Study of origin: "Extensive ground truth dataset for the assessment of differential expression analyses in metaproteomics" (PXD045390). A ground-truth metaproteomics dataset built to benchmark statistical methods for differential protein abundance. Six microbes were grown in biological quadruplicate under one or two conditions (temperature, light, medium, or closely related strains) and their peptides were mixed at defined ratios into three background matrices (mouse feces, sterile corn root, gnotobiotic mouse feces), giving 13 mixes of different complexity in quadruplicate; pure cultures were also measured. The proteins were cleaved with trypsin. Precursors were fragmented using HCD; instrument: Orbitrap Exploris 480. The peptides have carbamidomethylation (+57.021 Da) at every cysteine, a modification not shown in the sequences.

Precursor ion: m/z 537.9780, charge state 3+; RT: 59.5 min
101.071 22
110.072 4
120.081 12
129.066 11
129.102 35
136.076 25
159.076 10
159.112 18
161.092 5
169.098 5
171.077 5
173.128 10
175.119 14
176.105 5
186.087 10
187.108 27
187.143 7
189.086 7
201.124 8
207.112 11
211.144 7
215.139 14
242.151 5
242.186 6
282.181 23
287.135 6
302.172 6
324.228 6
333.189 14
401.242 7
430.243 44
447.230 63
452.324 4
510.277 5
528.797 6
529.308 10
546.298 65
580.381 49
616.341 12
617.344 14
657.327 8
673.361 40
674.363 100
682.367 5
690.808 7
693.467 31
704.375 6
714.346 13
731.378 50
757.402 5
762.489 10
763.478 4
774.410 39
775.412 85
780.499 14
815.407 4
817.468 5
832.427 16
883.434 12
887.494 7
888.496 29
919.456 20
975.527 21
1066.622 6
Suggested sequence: GALKPLISTGQVNSAR, 0.99
Mods: none
Molecular formula: C69H122N22O22
Theoretical neutral mass: 1610.9104 Da
Mass error: +1.1 ppm
Explained intensity: 55%
Cleavages seen: 11 of 15
Observed mass: 1610.912 Da
Residues the ladder does not order: G1-A2, K4-L6, S14-A15
Peak annotations:
674.36 → y6
546.30 → y5
447.23 → y4
731.38 → y7
580.38 → b6
693.47 → b7
282.18 → b6-NH3^2
101.07 → a2
919.46 → y9
832.43 → y8
333.19 → y3
175.12 → y1
780.50 → b8
714.35 → y7-NH3
129.07 → b2
762.49 → b8-H2O
186.09 → int GQ
159.08 → int TG
173.13 → int IS-CO
657.33 → y6-NH3
201.12 → int IS
211.14 → int PL
189.09 → int ST
324.23 → int PLI
242.19 → int LK
1066.62 → b11
302.17 → int IST
287.14 → int TGQ
161.09 → int ST-CO
171.08 → int ST-H2O
242.15 → b3
815.41 → y8-NH3
452.32 → int LKPL
763.48 → b8-NH3
Looks chimeric with: VSLTGSVPTGR, 2+, precursor 537.30. Ions: b2 187.11, b4 401.24, y4 430.24, y5 529.31, y6 616.34, y7 673.36, y8 774.41, y9 887.49